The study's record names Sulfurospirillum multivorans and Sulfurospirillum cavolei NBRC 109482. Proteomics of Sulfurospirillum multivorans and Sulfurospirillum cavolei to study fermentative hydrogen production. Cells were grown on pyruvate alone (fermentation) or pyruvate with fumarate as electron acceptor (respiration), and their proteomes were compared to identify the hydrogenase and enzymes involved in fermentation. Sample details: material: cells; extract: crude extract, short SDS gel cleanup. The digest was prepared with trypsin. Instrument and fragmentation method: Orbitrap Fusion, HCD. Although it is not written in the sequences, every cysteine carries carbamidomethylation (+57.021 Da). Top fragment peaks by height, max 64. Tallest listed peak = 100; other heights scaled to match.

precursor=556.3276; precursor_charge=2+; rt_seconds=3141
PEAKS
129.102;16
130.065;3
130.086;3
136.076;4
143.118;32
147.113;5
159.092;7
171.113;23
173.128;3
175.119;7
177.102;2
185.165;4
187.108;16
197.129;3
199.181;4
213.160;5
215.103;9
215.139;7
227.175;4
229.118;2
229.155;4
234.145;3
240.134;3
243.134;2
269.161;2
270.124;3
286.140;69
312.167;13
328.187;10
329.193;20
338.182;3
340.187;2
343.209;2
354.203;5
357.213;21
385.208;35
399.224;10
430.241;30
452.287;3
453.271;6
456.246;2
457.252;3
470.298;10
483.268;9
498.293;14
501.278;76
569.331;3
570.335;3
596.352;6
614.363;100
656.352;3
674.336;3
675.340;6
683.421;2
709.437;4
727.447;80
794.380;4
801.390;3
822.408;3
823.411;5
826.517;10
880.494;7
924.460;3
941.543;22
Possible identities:
#1 GIDVLIATPGR (99%)
Monoisotopic mass: 1110.6397 Da
Explained intensity: 81%
Cleavages seen: 8 of 10
Source protein: ATP-dependent RNA helicase RhlE (rhlE2, A0AA86APU0)
Protein positions: 125-135
Organism: Sulfurospirillum multivorans
Precursor neutral mass: 1110.641 Da
Order not shown by the fragments: G1-I2, P9-G10
What each peak is:
143.118,a2
171.113,b2
175.119,y1
185.165,internal VL-28
187.108,internal DV-28
199.181,internal LI-28
213.160,internal VL
215.103,internal DV
227.175,internal LI
229.118,internal ID
286.140,b3
312.167,y3-17
328.187,internal IDV
329.193,y3
357.213,a4
385.208,b4
430.241,y4
470.298,a5
483.268,y5-18
498.293,b5
501.278,y5
596.352,y6-18
614.363,y6
709.437,y7-18
727.447,y7
826.517,y8
941.543,y9